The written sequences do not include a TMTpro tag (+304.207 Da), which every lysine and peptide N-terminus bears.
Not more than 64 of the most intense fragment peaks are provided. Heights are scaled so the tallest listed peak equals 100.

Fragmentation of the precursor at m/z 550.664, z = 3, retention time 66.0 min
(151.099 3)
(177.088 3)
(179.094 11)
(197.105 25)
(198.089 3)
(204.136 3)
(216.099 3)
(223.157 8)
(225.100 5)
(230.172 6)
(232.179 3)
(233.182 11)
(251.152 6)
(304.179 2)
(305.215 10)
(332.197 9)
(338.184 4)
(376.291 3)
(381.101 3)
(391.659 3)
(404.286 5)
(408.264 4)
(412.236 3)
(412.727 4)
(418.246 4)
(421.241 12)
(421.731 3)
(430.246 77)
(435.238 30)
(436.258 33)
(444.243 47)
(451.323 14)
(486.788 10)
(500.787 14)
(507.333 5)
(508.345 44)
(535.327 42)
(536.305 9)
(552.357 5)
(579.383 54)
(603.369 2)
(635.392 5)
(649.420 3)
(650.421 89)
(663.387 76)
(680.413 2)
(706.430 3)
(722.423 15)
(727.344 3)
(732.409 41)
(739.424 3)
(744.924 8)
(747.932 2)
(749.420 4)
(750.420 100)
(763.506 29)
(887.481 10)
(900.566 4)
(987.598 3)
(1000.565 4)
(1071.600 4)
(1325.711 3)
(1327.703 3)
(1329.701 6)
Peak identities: 197.11 (SH-CO internal), 198.09 (QS-H2O internal), 216.10 (QS internal), 223.16 (HL-CO internal), 225.10 (SH internal), 251.15 (HL internal), 305.22 (tag ion), 338.18 (SHL internal), 408.26 (a1), 435.24 (b5-H2O 2+), 436.26 (b1), 444.24 (b5 2+), 451.32 (y1), 500.79 (b6 2+), 507.33 (a2), 508.35 (y2), 535.33 (b2), 536.31 (b7 2+), 579.38 (y3), 635.39 (a3), 650.42 (y4), 663.39 (b3), 722.42 (a4), 732.41 (b4-H2O), 750.42 (b4), 763.51 (y5), 887.48 (b5), 900.57 (y6), 987.60 (y7), 1000.57 (b6), 1071.60 (b7)
Peptide: MVQSHLAAGK [firm]
Mods: only the fixed ones
Chemical formula: C60[13C]14H126N16[15N]4O19S
Calculated monoisotopic mass: 1648.9580 Da
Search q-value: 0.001
Protein: Synaptotagmin-7 (Syt7, A0A498WGM0)
Precursor neutral mass: 1648.970 Da

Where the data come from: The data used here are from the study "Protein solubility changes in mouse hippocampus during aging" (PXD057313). Organism of origin: Mus musculus. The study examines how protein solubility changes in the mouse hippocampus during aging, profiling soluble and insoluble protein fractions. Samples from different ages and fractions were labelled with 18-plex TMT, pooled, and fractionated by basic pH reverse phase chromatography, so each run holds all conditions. Proteolytic enzyme: trypsin. Instrument and fragmentation method: Orbitrap Exploris 480, HCD.